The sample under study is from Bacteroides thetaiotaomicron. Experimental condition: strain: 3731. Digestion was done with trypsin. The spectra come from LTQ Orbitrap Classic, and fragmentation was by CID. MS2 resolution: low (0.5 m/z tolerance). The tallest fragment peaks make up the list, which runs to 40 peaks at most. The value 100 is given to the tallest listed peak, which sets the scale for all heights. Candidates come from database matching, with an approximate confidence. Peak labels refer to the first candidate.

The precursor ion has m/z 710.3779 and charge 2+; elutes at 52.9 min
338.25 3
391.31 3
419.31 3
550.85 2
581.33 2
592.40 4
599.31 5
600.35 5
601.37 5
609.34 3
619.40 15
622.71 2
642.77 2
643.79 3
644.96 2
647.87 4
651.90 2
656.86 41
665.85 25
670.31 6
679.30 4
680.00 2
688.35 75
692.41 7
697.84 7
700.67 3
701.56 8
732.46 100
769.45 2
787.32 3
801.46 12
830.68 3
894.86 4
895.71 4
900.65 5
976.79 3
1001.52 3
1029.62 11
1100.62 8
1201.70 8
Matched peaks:
688.35: y7
801.46: y8 +I
1001.52: y10 +SI
419.31: b3 +RYV
619.40: b5 +SI
732.46: b6 +I
900.65: b8 +PA
1029.62: b9 +E
1201.70: b11 +AT
665.85: b12++ +E
670.31: y7-H2O
656.86: b12-H2O++
1100.62: y11 or b10
701.56: parent-H2O++
Candidate sequences:
- RYVSIIPAEATEA [98%]
Elemental formula: C63H102N16O21
Monoisotopic mass: 1418.7405 Da
Precursor mass error: +0.5 ppm
Intensity explained: 78%
Cleavages seen: 7 of 12
Protein match: Large ribosomal subunit protein bL27 (rpmA, Q89ZR3)
Observed mass: 1418.741 Da
Order taken from the database: R1-V3, S4-I5, P7-A8, A10-T11